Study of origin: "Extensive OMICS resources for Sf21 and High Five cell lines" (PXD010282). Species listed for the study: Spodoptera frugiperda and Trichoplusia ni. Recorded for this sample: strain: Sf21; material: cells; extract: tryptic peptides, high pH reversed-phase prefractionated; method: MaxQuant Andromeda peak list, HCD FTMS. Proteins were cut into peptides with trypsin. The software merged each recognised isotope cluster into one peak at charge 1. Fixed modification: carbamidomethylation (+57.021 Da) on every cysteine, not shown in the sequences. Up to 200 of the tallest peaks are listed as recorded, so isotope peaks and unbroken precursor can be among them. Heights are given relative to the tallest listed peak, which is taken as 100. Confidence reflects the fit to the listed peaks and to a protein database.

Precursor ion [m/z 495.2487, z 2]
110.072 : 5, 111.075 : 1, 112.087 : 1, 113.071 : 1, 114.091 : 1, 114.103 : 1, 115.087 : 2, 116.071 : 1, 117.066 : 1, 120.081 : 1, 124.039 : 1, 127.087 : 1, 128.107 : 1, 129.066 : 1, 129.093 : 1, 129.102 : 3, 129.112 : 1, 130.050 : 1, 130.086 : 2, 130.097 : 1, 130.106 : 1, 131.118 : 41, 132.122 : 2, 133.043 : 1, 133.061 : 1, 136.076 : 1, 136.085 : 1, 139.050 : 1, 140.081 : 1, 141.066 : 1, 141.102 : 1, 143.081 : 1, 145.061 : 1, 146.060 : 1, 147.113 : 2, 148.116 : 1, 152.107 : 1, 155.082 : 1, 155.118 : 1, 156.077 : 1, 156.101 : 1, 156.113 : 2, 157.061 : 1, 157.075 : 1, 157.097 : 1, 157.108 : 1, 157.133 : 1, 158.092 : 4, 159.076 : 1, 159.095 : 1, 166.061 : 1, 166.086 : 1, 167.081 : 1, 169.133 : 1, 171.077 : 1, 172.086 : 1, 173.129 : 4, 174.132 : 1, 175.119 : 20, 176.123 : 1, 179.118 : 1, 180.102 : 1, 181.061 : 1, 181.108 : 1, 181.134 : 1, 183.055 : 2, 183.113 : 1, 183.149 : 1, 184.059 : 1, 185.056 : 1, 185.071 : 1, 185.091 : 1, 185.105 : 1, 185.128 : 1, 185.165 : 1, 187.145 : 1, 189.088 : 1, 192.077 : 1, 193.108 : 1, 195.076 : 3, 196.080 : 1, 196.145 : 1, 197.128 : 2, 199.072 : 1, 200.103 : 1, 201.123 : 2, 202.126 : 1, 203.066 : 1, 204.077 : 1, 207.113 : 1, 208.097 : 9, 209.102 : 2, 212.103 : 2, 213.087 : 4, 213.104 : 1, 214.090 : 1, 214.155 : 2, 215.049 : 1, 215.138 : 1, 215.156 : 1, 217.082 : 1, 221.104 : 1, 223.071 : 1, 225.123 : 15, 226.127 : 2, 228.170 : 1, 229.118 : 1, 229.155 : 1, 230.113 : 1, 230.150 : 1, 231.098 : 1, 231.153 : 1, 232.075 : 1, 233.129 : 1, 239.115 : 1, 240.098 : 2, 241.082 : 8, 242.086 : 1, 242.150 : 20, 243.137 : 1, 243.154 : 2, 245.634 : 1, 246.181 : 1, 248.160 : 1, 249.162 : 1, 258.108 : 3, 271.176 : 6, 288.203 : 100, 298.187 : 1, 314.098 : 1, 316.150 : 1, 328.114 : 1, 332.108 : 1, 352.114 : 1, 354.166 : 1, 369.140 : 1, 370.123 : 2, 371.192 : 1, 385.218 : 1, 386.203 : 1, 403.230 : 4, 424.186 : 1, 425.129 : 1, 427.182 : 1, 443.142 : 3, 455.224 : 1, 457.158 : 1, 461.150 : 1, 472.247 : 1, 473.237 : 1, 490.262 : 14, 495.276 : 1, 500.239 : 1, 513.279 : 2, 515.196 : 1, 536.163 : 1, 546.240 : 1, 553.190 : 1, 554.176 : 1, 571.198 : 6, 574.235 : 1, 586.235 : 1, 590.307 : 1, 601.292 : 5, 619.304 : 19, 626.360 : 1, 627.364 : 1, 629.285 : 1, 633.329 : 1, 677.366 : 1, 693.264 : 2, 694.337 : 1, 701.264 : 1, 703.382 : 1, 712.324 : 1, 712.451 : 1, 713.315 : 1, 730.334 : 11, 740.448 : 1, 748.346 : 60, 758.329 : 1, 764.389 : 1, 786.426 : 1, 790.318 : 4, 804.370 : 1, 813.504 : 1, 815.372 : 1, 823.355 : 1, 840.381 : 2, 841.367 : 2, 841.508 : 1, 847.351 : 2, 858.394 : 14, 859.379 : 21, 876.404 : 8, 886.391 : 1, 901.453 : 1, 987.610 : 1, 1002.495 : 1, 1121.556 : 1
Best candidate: LQEESDLR (firm)
Mods: none
Calculated monoisotopic mass: 988.4825 Da
Matched intensity: 67%
Bonds covered: 7 of 7
Annotated peaks:
y1	175.119
y2	288.203
y3	403.230
y4	490.262
y4^2	245.634
y5	619.304
y6	748.346
y7	876.404
b2	242.150
b3	371.192
b4	500.239
b7	815.372
y1-18	157.108
y1-17	158.092
y2-17	271.176
y3-18	385.218
y3-17	386.203
y4-18	472.247
y4-17	473.237
y5-18	601.292
y6-18	730.334
y7-18	858.394
y7-17	859.379
b2-17	225.123
b3-17	354.166
a2	214.155
int. SD-18	185.056
int. ES-28	189.088
int. ES-18	199.072
int. DL-28	201.123
int. SD	203.066
int. ES	217.082
int. DL	229.118
int. QE-28	230.113
int. QE-18	240.098
int. QE	258.108
int. ESD-18	314.098
int. SDL	316.150
int. ESD	332.108
int. EESD	461.150
imm R-17	112.087
imm R	129.112
y1-17 13C	159.095
y1 13C	176.123
int. DL-28 13C	202.126
a2 13C	215.156
b2-17 13C	226.127
b2 13C	243.154